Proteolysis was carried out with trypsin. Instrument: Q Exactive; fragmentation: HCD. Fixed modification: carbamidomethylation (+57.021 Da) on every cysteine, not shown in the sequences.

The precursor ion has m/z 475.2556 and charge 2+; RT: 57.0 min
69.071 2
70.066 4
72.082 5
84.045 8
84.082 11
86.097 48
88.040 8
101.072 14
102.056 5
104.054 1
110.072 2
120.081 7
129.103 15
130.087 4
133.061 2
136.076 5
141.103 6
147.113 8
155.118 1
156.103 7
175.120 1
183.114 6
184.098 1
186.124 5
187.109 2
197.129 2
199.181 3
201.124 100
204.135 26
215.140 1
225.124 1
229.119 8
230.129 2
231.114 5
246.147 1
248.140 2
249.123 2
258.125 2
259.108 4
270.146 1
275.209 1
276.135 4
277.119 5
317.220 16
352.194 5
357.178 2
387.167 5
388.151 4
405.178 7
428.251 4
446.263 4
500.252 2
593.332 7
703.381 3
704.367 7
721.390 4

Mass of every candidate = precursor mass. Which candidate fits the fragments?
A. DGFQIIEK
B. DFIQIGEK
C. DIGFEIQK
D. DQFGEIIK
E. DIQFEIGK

Pick E, DIQFEIGK.

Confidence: 99%
Interpreted peaks: E-H2O immonium at 84.045, K-NH3 immonium at 84.082, L/I immonium at 86.097, a1 at 88.040, Q immonium at 101.072, E immonium at 102.056, F immonium at 120.081, y1-H2O at 129.103, y1-NH3 at 130.087, y1 at 147.113, y2-H2O at 186.124, y2-NH3 at 187.109, a2 at 201.124, y2 at 204.135, b2 at 229.119, int(QF-CO) at 248.140, int(FE-CO) at 249.123, int(FE-H2O) at 259.108, int(QF) at 276.135, int(FE) at 277.119, y3 at 317.220, y6-H2O++ at 352.194, b3 at 357.178, int(QFE-H2O) at 387.167, int(QFE) at 405.178, y4-H2O at 428.251, y4 at 446.263, y5 at 593.332, y6-H2O at 703.381, y6-NH3 at 704.367, y6 at 721.390